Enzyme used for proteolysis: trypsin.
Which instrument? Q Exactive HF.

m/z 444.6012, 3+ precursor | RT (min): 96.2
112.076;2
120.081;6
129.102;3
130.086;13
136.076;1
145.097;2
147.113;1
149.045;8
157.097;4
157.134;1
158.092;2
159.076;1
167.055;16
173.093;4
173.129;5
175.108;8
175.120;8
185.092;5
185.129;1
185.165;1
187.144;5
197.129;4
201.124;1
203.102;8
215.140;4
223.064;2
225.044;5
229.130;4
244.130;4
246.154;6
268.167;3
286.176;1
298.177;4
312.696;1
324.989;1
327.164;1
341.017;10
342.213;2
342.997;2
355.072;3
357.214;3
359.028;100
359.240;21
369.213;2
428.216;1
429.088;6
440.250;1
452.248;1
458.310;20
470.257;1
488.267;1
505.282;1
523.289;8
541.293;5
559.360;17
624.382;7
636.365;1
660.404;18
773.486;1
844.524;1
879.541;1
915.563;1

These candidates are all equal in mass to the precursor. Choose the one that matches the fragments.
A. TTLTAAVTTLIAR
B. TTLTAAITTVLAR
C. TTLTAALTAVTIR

TTLTAAITTVLAR, choice B. b and y ions matched: 8 for A, 11 for B and 8 for C.

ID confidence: 0.99
Ions assigned:
- 359.240: y3
- 458.310: y4
- 660.404: y6
- 559.360: y5
- 175.120: y1
- 203.102: b2
- 175.108: a2
- 246.154: y2
- 541.293: b6-H2O
- 185.092: b2-H2O
- 244.130: TAA internal
- 229.130: y2-NH3
- 298.177: b3-H2O
- 357.214: LTAA internal
- 268.167: LTA-H2O internal
- 342.213: y3-NH3
- 158.092: y1-NH3
- 915.563: y9
- 470.257: b5-H2O
- 286.176: LTA internal
- 773.486: y7
- 488.267: b5
- 844.524: y8